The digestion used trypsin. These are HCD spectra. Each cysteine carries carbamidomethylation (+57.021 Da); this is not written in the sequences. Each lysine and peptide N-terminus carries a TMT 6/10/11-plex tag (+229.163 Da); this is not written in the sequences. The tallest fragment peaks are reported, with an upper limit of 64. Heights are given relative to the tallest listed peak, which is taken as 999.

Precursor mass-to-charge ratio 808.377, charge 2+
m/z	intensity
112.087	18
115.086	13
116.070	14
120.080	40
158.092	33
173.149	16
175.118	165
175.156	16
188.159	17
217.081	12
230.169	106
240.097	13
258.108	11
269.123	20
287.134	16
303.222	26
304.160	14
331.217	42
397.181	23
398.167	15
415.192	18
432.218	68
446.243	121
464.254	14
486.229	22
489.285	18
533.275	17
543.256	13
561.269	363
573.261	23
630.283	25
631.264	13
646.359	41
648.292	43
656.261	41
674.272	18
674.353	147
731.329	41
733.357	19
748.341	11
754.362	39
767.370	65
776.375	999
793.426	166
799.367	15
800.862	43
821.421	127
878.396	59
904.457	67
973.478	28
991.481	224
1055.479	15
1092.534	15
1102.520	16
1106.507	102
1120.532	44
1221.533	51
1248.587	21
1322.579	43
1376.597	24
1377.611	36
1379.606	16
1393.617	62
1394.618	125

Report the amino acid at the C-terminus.
The residue is arginine (R).

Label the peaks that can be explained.
imm. R-17: 112.087
imm. F: 120.080
y1-17: 158.092
y1: 175.118
cleaved tag: 230.169
y2-17: 287.134
a1: 303.222
y2: 304.160
b1: 331.217
y6^2: 398.167
y3-17: 415.192
y3: 432.218
b2: 446.243
a3: 533.275
b3-18: 543.256
b3: 561.269
y5-18: 630.283
y5-17: 631.264
a4: 646.359
y5: 648.292
b4: 674.353
y6-64: 731.329
parent-64^2: 776.375
a5: 793.426
parent-18^2: 799.367
b5: 821.421
y7-64: 878.396
b6-64: 904.457
y8-64: 991.481
b7: 1055.479
y9-64: 1106.507
b8-64: 1120.532
y10-64: 1221.533
b9-64: 1248.587

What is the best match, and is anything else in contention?
TDDIFM(ox)SEQER
Confidence: 0.99

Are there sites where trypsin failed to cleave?
No, none.